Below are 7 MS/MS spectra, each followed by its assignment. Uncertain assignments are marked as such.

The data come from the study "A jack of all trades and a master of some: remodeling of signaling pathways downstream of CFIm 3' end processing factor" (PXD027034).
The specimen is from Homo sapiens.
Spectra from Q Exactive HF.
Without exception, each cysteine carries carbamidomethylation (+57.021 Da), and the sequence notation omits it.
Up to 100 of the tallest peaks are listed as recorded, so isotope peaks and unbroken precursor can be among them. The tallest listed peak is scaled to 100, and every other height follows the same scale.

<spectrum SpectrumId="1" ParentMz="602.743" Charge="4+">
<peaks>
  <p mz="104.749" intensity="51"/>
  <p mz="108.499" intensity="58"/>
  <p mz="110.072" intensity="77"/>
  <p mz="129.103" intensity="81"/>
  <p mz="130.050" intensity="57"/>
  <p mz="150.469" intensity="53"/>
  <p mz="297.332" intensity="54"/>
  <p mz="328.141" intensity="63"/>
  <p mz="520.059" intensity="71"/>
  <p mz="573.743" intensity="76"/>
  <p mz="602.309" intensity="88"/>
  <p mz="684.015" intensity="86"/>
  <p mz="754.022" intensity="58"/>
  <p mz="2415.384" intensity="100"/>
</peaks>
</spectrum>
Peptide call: unidentified

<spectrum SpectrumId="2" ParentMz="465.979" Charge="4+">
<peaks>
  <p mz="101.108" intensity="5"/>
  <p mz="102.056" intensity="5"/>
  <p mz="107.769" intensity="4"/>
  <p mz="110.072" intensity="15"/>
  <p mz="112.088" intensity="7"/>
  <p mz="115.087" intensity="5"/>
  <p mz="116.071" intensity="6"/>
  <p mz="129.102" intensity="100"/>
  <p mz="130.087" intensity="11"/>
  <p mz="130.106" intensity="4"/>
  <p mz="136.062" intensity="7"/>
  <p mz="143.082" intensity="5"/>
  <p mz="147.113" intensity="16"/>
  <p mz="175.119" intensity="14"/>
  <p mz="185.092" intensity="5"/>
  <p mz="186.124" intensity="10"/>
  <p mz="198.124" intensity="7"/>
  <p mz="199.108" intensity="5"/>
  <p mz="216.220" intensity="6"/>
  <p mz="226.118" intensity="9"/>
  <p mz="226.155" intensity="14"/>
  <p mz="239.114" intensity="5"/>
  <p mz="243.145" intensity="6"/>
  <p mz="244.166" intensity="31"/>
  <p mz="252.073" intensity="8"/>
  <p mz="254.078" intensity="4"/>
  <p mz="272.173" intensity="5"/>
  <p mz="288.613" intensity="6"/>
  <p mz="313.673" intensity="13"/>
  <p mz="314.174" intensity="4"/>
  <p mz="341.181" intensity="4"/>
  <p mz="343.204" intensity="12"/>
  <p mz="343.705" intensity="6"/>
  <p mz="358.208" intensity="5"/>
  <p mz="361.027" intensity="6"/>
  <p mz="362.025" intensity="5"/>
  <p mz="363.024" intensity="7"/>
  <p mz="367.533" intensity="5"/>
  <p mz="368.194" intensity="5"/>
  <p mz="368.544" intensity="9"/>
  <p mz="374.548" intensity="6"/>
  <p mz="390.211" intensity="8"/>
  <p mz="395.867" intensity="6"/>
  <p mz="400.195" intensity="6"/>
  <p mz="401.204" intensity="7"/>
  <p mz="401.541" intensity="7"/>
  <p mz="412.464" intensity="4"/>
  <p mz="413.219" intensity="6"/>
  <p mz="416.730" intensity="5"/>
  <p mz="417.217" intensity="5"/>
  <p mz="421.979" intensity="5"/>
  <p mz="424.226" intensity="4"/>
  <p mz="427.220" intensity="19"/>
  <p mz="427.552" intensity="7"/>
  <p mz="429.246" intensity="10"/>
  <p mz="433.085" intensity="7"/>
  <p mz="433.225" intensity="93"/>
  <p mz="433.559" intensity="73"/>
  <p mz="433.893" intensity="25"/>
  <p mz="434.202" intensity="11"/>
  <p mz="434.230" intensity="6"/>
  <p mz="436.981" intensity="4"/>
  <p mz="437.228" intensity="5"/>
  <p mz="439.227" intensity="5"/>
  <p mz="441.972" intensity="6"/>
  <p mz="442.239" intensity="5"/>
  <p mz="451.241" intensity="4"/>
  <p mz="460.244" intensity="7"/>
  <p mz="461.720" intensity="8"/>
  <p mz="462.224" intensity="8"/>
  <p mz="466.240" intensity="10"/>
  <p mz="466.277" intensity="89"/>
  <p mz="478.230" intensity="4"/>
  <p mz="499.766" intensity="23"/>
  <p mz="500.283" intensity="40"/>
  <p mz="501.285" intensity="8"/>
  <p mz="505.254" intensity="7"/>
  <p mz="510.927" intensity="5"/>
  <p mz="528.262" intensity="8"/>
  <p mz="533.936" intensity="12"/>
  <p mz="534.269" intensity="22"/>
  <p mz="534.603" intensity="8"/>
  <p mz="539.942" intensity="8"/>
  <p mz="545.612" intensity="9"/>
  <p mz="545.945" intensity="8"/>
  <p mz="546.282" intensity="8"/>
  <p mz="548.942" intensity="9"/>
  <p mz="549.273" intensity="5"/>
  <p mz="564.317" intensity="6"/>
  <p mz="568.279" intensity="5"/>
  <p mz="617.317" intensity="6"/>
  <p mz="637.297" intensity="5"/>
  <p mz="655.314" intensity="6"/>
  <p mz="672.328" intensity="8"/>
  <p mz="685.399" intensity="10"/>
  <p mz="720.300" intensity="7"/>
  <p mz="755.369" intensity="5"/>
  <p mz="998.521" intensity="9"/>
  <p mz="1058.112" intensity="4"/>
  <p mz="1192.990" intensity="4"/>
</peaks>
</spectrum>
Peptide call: KSS(+79.97)THNKPSEGKAANPK (prob. 40%) or KS(+79.97)STHNKPSEGKAANPK (prob. 30%) or KSST(+79.97)HNKPSEGKAANPK (prob. 25%)
Positional isomers that this scan does not fully resolve.
Annotation, taking the likeliest candidate: a1 = 101.11, Imm-E = 102.06, Imm-H = 110.07, y1-H2O = 129.10, y1-NH3 = 130.09, y1-H2O isotope = 130.11, b3-H3PO4++ = 143.08, y1 = 147.11, b2-H2O = 198.12, b2-NH3 = 199.11, y2-H2O = 226.16, y2 = 244.17, y3-NH3 = 341.18, y7++ = 343.20, y7++ isotope = 343.71, y3 = 358.21, y4 = 429.25, y9-H2O++ = 442.24, y9++ = 451.24, prec-NH3++++ = 461.72, y10++ = 499.77, y5 = 500.28, y5 isotope = 501.29, b11-H3PO4++ = 568.28, y7 = 685.40, y10 = 998.52

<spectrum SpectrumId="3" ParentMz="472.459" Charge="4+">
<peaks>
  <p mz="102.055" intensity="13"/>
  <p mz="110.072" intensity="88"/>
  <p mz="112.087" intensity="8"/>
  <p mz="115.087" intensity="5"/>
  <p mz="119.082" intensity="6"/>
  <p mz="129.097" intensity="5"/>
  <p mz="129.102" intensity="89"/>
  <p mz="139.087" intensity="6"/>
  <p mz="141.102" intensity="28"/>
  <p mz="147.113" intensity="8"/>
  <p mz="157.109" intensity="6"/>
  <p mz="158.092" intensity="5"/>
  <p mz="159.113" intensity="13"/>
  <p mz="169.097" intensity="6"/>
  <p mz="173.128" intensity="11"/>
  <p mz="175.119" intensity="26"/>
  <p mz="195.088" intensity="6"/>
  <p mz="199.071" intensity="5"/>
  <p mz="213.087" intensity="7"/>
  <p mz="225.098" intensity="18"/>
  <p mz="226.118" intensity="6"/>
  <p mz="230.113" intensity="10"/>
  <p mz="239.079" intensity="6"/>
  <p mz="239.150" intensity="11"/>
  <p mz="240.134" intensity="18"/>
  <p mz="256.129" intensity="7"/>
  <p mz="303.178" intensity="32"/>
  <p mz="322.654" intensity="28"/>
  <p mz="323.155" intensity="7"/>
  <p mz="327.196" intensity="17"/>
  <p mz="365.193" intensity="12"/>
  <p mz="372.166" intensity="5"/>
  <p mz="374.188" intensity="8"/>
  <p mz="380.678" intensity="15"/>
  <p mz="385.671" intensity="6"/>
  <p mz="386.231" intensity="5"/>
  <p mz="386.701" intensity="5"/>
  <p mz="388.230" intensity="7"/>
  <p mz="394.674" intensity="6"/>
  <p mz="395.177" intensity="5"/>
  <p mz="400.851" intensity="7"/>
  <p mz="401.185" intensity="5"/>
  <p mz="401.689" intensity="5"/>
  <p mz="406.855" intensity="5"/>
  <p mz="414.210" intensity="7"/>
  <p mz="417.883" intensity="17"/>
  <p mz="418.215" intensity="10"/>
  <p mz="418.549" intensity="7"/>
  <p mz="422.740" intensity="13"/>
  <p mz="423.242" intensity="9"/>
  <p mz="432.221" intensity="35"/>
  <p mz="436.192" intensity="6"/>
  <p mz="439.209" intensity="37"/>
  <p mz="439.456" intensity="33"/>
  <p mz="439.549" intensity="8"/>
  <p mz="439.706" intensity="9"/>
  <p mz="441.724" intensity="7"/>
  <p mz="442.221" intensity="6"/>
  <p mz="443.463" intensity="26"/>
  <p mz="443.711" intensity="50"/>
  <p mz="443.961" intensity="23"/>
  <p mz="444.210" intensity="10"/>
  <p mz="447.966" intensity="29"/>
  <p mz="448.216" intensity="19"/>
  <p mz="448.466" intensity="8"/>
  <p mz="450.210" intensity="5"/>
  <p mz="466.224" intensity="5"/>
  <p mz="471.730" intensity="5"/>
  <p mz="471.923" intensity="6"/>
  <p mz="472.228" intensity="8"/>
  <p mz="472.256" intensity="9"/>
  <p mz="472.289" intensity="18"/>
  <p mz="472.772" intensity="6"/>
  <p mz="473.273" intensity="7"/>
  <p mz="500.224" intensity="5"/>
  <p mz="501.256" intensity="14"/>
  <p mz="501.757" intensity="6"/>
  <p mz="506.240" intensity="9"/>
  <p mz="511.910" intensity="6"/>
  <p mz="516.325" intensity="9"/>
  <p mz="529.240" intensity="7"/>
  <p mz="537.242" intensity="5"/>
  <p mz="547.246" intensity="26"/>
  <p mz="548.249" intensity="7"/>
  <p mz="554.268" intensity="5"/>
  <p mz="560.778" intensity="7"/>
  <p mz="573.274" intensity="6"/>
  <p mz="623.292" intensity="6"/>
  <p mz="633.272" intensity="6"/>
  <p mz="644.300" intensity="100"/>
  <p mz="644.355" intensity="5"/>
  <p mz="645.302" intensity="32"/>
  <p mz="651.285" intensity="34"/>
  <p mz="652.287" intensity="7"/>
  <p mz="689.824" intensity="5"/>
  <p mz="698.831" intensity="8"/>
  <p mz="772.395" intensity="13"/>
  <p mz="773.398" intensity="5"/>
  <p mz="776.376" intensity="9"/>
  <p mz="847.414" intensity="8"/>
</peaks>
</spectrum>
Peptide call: S(+79.97)VSHGSNHTQKPDEQR (prob. 70%) or SVS(+79.97)HGSNHTQKPDEQR (prob. 20%) or SVSHGS(+79.97)NHTQKPDEQR (prob. 5%)
Positional isomers that this scan does not fully resolve.
Annotation, taking the likeliest candidate: Imm-E = 102.06, Imm-H = 110.07, Imm-R-NH3 = 112.09, y1-H2O = 157.11, y1-NH3 = 158.09, b2-H3PO4 = 169.10, y1 = 175.12, internal HG = 195.09, internal PD = 213.09, internal SH = 225.10, internal TQ = 230.11, a2 = 239.08, b3-H3PO4 = 256.13, y2 = 303.18, y5++ = 322.65, y5++ isotope = 323.16, y6++ = 386.70, b8-H3PO4++ = 394.67, b8-H3PO4++ isotope = 395.18, y3-H2O = 414.21, y3 = 432.22, y7-H2O++ = 441.72, y7-H2O++ isotope = 442.22, prec-H3PO4++++ = 447.97, prec-H3PO4++++ isotope = 448.22, prec-H3PO4++++ 2nd isotope = 448.47, b5-H3PO4 = 450.21, y12+++ = 466.22, y8++ = 501.26, y8++ isotope = 501.76, y13+++ = 511.91, y4-H2O = 529.24, b6-H3PO4 = 537.24, y4 = 547.25, y4 isotope = 548.25, y9-H2O++ = 560.78, b11-H3PO4++ = 573.27, y5 = 644.30, y5 isotope = 645.30, b7-H3PO4 = 651.29, b7-H3PO4 isotope = 652.29, y12-H2O++ = 689.82, y12++ = 698.83, y6 = 772.40, y6 isotope = 773.40

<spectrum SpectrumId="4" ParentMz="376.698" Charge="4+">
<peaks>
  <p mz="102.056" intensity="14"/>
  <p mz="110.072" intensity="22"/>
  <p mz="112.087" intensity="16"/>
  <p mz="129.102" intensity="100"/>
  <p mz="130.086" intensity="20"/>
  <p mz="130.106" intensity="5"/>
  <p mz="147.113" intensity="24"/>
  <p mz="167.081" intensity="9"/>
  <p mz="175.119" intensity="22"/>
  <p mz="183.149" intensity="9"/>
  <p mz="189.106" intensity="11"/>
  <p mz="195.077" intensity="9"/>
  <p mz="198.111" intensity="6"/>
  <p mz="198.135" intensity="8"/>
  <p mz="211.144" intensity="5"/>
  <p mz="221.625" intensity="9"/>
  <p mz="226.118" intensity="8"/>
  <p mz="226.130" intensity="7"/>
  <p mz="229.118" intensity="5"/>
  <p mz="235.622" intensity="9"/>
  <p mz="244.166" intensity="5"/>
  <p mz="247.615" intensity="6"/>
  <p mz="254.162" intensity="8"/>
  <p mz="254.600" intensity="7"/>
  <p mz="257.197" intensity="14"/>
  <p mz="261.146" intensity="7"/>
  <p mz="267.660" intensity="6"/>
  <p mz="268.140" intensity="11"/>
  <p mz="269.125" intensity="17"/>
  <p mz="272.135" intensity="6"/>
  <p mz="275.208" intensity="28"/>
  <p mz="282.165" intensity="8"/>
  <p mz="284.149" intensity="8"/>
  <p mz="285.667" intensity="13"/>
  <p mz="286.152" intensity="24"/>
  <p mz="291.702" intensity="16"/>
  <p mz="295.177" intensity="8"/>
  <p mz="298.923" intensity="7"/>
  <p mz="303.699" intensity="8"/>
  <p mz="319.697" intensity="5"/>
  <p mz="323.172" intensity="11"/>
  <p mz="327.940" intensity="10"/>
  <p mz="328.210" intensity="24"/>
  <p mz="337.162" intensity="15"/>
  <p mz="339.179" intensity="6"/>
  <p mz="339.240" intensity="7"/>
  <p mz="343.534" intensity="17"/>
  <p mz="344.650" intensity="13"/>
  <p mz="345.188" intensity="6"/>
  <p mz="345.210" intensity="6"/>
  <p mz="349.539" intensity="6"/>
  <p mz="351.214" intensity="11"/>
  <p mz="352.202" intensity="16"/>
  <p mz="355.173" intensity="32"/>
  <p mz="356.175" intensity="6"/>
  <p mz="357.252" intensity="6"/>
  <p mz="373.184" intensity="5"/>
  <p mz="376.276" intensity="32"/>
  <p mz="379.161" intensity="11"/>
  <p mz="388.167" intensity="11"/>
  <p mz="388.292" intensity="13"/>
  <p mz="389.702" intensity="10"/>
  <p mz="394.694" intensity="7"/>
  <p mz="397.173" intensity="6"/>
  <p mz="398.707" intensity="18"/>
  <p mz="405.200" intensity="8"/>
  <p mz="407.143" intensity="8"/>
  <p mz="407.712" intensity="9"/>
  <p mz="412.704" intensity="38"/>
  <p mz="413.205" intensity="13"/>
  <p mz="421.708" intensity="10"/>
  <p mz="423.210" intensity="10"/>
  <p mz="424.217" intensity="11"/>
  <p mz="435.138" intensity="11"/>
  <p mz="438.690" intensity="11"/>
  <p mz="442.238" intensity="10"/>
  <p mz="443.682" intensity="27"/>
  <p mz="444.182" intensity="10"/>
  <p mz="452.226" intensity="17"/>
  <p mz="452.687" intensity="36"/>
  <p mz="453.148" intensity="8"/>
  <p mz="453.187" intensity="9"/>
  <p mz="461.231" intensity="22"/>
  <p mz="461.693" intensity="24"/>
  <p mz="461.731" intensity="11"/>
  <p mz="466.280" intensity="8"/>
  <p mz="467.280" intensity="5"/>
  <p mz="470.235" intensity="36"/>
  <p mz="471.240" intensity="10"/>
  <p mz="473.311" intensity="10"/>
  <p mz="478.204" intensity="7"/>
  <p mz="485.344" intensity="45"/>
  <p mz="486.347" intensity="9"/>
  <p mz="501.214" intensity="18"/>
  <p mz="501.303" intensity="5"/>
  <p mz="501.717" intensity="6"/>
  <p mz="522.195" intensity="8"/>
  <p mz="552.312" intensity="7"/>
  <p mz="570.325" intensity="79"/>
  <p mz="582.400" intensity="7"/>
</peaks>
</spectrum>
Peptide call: ERS(+79.97)PRSEPPIKK (prob. 90%) or ERSPRS(+79.97)EPPIKK (prob. 10%)
Positional isomers that this scan does not fully resolve.
Modifications: phosphorylation on S3; Calculated mass: 1502.7606 Da
Annotation, taking the likeliest candidate: a1 = 102.06, Imm-R-NH3 = 112.09, y1-H2O = 129.10, y1-NH3 = 130.09, y1-H2O isotope = 130.11, y1 = 147.11, y2-H2O = 257.20, b2-H2O = 268.14, b2-NH3 = 269.13, y2 = 275.21, b2 = 286.15, y5++ = 291.70, internal PIK = 339.24, b5-H2O++ = 344.65, y9+++ = 351.21, prec-H3PO4++++ = 352.20, b3-H3PO4 = 355.17, b3-H3PO4 isotope = 356.18, internal RSE = 373.18, b6-H2O++ = 388.17, y3 = 388.29, b6++ = 397.17, b7-H3PO4++ = 412.70, b7-H3PO4++ isotope = 413.21, b3-H2O = 435.14, b4-H3PO4 = 452.23, b7-H2O++ = 452.69, b3 = 453.15, b7-H2O++ isotope = 453.19, b8-H3PO4++ = 461.23, b7++ = 461.69, b8-H3PO4++ isotope = 461.73, internal PRSE = 470.24, internal PRSE isotope = 471.24, y4 = 485.34, y4 isotope = 486.35, b8-H2O++ = 501.21, b8-H2O++ isotope = 501.72, y5 = 582.40

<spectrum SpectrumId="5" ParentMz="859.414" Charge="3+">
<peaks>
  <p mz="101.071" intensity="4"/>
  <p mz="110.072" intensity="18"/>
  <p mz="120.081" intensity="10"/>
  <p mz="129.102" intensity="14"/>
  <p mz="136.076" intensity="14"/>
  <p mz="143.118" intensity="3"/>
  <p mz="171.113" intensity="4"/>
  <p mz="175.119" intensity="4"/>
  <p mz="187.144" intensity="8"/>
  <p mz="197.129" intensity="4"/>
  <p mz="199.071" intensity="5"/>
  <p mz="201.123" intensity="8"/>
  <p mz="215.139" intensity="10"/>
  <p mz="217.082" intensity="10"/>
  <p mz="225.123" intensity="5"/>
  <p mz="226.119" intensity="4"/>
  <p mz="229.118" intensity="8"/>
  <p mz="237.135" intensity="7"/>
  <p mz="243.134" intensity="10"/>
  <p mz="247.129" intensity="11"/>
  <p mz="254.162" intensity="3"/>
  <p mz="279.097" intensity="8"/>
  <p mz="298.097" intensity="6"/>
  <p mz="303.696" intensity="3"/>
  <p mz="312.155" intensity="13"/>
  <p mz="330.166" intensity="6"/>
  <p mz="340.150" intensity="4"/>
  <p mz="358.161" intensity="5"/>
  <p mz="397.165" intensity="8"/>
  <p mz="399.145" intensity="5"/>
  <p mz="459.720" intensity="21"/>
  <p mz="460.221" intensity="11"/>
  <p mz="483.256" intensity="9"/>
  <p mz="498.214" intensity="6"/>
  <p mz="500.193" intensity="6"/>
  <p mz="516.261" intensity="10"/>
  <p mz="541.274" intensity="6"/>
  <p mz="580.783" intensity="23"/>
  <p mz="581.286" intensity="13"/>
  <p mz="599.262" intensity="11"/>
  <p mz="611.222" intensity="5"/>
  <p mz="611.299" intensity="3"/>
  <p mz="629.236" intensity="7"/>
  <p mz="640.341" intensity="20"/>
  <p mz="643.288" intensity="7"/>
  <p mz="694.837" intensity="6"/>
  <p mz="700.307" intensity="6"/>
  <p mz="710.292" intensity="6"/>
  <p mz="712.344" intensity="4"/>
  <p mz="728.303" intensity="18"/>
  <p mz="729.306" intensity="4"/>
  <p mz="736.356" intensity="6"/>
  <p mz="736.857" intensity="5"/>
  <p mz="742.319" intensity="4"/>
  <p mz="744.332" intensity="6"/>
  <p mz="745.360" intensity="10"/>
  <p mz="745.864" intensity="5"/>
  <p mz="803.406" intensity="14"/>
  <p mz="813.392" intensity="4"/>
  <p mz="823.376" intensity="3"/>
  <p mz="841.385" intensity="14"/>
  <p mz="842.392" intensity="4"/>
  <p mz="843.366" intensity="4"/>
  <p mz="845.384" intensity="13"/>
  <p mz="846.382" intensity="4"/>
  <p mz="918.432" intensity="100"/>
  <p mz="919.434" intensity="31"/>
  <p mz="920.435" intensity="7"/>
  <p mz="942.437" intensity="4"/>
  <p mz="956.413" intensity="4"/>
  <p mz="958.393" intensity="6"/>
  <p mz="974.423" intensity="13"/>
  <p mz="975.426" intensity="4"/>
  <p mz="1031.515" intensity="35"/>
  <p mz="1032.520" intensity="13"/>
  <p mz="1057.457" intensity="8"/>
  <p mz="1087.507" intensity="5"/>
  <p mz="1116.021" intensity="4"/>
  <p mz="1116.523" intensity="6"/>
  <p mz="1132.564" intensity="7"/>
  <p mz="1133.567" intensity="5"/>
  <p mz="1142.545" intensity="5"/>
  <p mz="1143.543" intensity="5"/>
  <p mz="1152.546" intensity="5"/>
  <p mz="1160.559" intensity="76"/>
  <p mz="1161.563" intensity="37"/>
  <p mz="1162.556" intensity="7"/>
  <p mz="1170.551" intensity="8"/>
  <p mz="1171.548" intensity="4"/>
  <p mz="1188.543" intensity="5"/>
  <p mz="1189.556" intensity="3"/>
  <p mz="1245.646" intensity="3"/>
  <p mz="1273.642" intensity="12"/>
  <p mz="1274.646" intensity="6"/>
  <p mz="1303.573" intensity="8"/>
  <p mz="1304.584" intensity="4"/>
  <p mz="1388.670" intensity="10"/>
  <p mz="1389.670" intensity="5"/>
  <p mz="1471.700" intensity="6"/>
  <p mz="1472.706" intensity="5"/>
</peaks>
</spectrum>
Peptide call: no reliable match

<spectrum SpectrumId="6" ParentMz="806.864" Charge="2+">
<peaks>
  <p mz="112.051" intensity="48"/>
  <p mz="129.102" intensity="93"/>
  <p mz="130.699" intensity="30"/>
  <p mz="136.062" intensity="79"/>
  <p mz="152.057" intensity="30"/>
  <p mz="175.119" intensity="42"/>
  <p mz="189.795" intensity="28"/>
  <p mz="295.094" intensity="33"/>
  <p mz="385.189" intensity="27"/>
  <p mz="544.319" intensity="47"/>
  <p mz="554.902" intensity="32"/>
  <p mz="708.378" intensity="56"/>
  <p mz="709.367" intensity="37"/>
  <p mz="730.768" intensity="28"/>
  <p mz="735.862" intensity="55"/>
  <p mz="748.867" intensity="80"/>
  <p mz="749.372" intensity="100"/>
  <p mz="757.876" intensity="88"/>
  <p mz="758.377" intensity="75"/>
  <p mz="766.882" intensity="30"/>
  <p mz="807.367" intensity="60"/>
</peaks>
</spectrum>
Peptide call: unknown

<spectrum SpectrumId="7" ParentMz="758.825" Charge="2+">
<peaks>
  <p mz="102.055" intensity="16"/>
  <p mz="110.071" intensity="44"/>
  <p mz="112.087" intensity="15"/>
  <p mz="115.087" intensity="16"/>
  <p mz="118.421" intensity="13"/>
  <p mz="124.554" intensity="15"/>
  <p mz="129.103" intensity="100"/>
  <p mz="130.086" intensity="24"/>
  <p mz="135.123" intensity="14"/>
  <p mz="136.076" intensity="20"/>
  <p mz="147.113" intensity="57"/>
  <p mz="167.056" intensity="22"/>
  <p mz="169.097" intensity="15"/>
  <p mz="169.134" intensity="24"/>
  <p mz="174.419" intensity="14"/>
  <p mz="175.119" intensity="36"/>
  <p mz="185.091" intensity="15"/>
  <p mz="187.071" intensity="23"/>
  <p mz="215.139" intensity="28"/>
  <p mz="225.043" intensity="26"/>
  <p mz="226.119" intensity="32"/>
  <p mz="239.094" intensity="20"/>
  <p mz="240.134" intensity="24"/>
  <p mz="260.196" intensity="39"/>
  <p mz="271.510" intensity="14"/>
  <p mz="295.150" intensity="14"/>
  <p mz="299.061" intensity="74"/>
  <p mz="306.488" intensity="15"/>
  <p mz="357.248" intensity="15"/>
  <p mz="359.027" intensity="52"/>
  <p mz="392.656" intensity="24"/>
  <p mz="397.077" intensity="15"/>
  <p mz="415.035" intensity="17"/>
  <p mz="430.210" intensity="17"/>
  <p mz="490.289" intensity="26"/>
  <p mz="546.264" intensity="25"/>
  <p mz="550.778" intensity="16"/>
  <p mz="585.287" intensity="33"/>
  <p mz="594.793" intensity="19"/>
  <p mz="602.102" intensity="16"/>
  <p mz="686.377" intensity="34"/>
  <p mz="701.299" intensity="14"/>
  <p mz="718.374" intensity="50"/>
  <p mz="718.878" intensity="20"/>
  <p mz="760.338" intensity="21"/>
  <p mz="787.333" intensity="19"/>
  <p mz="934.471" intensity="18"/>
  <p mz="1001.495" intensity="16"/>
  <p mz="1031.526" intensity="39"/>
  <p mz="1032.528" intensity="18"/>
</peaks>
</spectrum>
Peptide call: no confident match